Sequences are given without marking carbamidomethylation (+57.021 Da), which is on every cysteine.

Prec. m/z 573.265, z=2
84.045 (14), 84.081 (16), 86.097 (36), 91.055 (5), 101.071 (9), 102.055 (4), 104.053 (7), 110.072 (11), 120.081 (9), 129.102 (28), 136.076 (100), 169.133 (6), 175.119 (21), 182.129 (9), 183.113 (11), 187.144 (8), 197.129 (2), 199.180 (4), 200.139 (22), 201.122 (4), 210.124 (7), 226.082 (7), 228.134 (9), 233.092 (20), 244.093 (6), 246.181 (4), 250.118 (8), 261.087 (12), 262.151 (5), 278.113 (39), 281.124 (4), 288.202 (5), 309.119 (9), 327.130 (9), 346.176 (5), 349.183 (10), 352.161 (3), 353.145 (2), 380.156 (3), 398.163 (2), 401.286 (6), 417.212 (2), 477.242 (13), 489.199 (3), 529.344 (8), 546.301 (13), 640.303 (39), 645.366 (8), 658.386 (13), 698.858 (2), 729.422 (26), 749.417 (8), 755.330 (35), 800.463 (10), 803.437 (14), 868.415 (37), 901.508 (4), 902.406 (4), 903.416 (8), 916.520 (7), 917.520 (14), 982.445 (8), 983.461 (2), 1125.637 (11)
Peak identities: immonium Q-NH3 (84.045); immonium L/I (86.097); immonium Q (101.071); immonium Y (136.076); y1 (175.119); internal-NL-CO (200.139); internal-NL (228.134); a2 (250.118); b2-NH3 (261.087); y2 (262.151); b2 (278.113); y3 (349.183); y4 (477.242); b4-NH3 (489.199); y5 (640.303); y6 (755.330); y7 (868.415)
Match: YNLDYQSSR
Certainty: confident, 99%
Elemental formula: C49H72N14O18 | Calculated monoisotopic mass: 1144.5149 Da | Share of listed intensity explained: 52% | From protein: ATP-binding cassette sub-family F member 1 (NEMVEDRAFT_v1g172449, A7SNE4) | Location: 439-447

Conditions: The sample originates from Nematostella vectensis. Proteolysis was carried out with trypsin. Measured on Q Exactive. Peaks come from MaxQuant's processed lists, in which most multiply charged fragments are given as 1+.